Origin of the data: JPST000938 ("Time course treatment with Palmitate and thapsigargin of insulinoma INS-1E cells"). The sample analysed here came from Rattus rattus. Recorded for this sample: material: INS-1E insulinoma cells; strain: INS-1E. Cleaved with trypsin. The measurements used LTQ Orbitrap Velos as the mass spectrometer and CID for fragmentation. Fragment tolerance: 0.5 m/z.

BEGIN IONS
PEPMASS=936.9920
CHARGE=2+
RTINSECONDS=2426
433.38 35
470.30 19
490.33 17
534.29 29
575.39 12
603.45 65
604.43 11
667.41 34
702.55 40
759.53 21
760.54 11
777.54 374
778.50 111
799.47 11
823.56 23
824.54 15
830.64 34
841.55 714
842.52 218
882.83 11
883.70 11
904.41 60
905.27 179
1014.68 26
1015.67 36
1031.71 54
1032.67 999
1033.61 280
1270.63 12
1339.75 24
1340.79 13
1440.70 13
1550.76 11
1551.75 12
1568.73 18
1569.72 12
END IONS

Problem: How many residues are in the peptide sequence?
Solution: Length: 14 residues.

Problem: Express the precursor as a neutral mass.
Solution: With 1.00728 as the proton mass, (m/z − 1.00728) × 2 = 1871.969 Da.

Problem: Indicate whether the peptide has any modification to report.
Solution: Yes, as follows: an iTRAQ 8-plex tag on the N-terminus and oxidation on M12.

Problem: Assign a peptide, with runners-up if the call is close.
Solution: [+304.2054]-QGIVQSDPPIPM[+15.9949]DR
How sure: firm, 99%

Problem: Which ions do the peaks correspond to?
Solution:
y4	534.29
y7	841.55
b1	433.38
b2	490.33
b3	603.45
b4	702.55
b5	830.64
b7	1032.67
b10	1339.75
y7-H2O	823.56
b7-H2O	1014.68
b7-NH3	1015.67
b3 13C	604.43
y7 13C	842.52
b7 13C	1033.61
b10 13C	1340.79